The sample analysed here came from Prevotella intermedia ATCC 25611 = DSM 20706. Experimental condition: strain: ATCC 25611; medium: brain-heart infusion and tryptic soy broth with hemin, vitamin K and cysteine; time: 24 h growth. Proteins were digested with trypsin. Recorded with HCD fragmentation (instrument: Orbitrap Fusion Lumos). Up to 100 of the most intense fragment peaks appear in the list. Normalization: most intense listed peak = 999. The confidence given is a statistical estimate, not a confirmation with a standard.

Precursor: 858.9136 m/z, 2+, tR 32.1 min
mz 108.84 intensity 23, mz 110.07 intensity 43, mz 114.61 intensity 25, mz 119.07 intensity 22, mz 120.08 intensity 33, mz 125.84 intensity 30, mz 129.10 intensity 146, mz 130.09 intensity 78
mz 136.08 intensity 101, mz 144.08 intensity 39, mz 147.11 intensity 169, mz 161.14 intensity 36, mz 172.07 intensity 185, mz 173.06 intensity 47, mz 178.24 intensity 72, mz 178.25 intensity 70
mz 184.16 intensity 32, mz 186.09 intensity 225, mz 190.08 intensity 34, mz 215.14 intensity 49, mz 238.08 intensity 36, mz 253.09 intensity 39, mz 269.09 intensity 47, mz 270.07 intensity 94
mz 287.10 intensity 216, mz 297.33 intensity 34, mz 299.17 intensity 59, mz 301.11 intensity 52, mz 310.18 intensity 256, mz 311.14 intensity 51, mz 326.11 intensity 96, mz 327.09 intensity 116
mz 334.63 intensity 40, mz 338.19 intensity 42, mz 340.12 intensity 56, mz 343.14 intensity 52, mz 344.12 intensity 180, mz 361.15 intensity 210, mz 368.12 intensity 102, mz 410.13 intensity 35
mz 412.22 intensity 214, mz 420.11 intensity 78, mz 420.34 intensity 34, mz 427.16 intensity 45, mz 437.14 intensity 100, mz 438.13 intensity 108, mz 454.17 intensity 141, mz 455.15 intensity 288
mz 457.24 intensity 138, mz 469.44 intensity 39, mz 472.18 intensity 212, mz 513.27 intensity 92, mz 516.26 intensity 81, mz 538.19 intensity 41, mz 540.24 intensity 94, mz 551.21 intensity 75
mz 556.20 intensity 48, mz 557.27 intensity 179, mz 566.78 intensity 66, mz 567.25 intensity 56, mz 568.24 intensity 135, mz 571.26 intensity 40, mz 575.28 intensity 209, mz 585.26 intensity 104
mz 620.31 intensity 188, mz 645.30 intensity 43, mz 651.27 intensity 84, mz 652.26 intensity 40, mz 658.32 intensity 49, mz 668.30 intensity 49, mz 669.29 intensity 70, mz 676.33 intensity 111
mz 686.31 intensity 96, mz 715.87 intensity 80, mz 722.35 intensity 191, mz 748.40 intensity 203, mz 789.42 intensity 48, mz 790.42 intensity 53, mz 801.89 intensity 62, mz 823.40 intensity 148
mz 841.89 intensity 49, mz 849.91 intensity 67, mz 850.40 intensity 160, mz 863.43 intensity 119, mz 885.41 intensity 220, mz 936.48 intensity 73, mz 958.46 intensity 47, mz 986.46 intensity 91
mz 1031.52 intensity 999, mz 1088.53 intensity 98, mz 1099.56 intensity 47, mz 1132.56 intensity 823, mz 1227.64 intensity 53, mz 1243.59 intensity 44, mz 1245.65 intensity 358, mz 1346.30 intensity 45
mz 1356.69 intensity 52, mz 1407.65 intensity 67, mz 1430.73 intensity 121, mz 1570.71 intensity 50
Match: NGDGQITPADKYFYK (secure)
Theoretical neutral mass: 1715.8155 Da
Precursor error: -1.7 ppm
Matched intensity: 72%
Bond coverage: 13 of 14
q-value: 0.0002
Measured neutral mass: 1715.813 Da
Order not fixed by the main ion series: P8-A9
Matched peaks:
m/z 147.11: y1
m/z 310.18: y2
m/z 457.24: y3
m/z 620.31: y4
m/z 748.40: y5
m/z 863.43: y6
m/z 1031.52: y8
m/z 516.26: y8++
m/z 1132.56: y9
m/z 566.78: y9++
m/z 1245.65: y10
m/z 1430.73: y12
m/z 715.87: y12++
m/z 801.89: y14++
m/z 172.07: b2
m/z 287.10: b3
m/z 344.12: b4
m/z 472.18: b5
m/z 585.26: b6
m/z 686.31: b7
m/z 1407.65: b13
m/z 1570.71: b14
m/z 129.10: y1-H2O
m/z 130.09: y1-NH3
m/z 1227.64: y10-H2O
m/z 1356.69: y11-NH3
m/z 269.09: b3-H2O
m/z 270.07: b3-NH3
m/z 326.11: b4-H2O
m/z 327.09: b4-NH3
m/z 454.17: b5-H2O
m/z 455.15: b5-NH3
m/z 567.25: b6-H2O
m/z 568.24: b6-NH3
m/z 668.30: b7-H2O
m/z 669.29: b7-NH3
m/z 144.08: a2
m/z 557.27: a6
m/z 849.91: p-H2O++
m/z 850.40: p-NH3++
m/z 173.06: internal GD
m/z 186.09: internal GQ
m/z 215.14: internal IT
m/z 299.17: internal GQI
m/z 301.11: internal DGQ
m/z 311.14: internal YF
m/z 412.22: internal PADK
m/z 575.28: internal PADKY
m/z 722.35: internal PADKYF
m/z 120.08: immonium F
m/z 136.08: immonium Y